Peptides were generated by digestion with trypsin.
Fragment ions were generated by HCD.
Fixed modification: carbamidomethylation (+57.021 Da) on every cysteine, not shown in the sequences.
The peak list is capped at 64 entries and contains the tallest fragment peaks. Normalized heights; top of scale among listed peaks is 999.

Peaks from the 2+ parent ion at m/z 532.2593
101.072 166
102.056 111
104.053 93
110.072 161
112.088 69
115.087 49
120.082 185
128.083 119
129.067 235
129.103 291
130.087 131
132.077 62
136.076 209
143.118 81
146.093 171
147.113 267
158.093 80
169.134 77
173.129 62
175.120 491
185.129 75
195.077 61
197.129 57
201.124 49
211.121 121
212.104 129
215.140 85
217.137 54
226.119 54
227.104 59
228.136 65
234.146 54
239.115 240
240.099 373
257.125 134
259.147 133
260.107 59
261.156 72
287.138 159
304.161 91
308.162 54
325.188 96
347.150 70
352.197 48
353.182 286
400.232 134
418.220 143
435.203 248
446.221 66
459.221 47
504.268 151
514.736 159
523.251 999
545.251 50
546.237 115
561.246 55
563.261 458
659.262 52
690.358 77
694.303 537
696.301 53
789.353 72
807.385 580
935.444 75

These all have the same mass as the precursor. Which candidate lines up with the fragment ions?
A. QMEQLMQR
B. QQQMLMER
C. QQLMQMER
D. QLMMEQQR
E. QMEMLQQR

C

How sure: very strong, 99%
Annotation: a1 (101.072), E immonium (102.056), M immonium (104.053), R-NH3 immonium (112.088), y1-NH3 (158.093), y1 (175.120), b2-H2O (239.115), b2-NH3 (240.099), b2 (257.125), int MQ (260.107), y2-NH3 (287.138), y2 (304.161), b3-H2O (352.197), b3-NH3 (353.182), y3 (435.203), y7-H2O++ (459.221), precursor-H2O++ (523.251), y4-H2O (545.251), y4-NH3 (546.237), y4 (563.261), y5 (694.303), y6 (807.385), y7 (935.444)